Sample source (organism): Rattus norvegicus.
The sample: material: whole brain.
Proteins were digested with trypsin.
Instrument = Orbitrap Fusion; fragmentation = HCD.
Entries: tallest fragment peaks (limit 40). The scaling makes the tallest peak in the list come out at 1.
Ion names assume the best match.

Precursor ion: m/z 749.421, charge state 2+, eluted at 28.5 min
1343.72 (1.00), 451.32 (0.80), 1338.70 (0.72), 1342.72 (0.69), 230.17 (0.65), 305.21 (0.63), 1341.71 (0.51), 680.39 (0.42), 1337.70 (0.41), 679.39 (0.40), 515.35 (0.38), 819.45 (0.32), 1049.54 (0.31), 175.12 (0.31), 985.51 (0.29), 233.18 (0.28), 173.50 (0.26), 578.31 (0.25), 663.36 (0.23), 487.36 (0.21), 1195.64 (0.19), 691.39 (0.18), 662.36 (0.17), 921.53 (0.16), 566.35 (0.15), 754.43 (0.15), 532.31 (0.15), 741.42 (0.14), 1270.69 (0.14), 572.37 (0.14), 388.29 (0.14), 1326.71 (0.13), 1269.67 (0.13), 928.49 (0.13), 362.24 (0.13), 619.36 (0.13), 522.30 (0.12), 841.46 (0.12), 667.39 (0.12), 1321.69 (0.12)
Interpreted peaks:
175.12  y1
305.21  cleaved tag
362.24  b1
578.31  b3
662.36  y6-17
679.39  y6
691.39  b4
819.45  b5
Interpretation: [TMTpro]-GSEIQPPPVNR - good
Chemical formula: C59[13C]7H109N17[15N]2O20
Calculated monoisotopic mass: 1496.8272 Da
Intensity explained: 20%
Bonds covered: 5 of 10
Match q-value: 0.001
Source protein: GRB2-associated-binding protein 2 (Gab2, Q9EQH1)
Species: Rattus norvegicus